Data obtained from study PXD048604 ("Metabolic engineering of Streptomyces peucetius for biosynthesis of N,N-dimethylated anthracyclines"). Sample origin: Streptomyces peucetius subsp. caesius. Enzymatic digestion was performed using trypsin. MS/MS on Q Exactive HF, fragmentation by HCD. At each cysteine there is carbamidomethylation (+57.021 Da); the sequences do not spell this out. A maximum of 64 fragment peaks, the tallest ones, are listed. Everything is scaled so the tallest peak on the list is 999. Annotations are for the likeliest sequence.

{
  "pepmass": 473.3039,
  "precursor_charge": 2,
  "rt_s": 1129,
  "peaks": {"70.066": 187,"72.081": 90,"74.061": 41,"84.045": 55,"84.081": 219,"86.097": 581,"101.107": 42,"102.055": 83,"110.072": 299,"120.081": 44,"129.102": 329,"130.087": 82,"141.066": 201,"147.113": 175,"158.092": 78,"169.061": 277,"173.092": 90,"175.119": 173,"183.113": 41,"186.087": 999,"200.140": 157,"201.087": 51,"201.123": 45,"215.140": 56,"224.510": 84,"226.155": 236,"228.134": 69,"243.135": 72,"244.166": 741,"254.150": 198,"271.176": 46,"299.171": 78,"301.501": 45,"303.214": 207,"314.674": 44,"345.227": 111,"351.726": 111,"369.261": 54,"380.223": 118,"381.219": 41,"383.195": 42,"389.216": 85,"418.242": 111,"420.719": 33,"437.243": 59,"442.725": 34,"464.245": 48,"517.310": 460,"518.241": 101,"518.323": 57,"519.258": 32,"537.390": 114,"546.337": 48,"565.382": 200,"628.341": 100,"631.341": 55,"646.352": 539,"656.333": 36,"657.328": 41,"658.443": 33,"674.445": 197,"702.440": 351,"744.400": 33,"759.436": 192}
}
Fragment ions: {"147.11": "y1", "244.17": "y2", "369.26": "b3", "565.38": "b5", "702.44": "b6", "351.73": "b6^2", "129.10": "y1-H2O", "130.09": "y1-NH3", "226.16": "y2-H2O", "537.39": "a5", "674.45": "a6", "70.07": "P immonium", "72.08": "V immonium", "84.08": "K-NH3 immonium", "86.10": "L/I immonium", "101.11": "K immonium", "110.07": "H immonium"}
What it could be: {"RIVPVHPK": "98%"}
Modified residues: none | Mass error: +1.3 ppm | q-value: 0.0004 | Source protein: CoA-binding protein (OGH68_04990, A0ABY6I1M4) | Protein positions: 45-52 | Species: Streptomyces peucetius | Precursor neutral mass: 944.593 Da | Residues whose order the peaks leave open: R1-V3, P4-V5